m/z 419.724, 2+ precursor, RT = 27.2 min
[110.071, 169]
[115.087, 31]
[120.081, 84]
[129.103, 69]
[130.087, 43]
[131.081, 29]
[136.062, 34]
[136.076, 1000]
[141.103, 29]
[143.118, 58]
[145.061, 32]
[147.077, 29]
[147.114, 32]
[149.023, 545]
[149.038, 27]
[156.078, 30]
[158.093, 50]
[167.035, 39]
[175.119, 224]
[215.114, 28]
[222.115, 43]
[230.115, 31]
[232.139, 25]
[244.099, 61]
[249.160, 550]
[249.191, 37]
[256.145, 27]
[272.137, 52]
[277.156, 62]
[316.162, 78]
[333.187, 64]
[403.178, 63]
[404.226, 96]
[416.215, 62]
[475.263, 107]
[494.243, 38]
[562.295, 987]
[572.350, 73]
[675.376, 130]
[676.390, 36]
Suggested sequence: YLSAATGR
Estimated confidence: secure
Other candidates: none
Chemical formula: C36H59N11O12 | Explained intensity: 66% | Bond coverage: 7 of 7 | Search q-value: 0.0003 | Protein match: Protein FMC1 homolog (FMC1, Q96HJ9) | Residues: 20-27 | Taxon: Homo sapiens
Ions assigned:
- y1, 175.119
- y2, 232.139
- y3, 333.187
- y4, 404.226
- y5, 475.263
- y6, 562.295
- y7, 675.376
- b2, 277.156
- y1-NH3, 158.093
- y2-NH3, 215.114
- y3-NH3, 316.162
- a2, 249.160
- internal-SAA, 230.115
- Y immonium, 136.076

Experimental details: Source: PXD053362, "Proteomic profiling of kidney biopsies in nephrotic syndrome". The material is from Homo sapiens. Recorded for this sample: material: laser-microdissected kidney biopsy tissue (FFPE); clinical group: idiopathic nephrotic syndrome. The protease used was trypsin. Acquisition details: instrument Orbitrap Exploris 480, fragmentation HCD.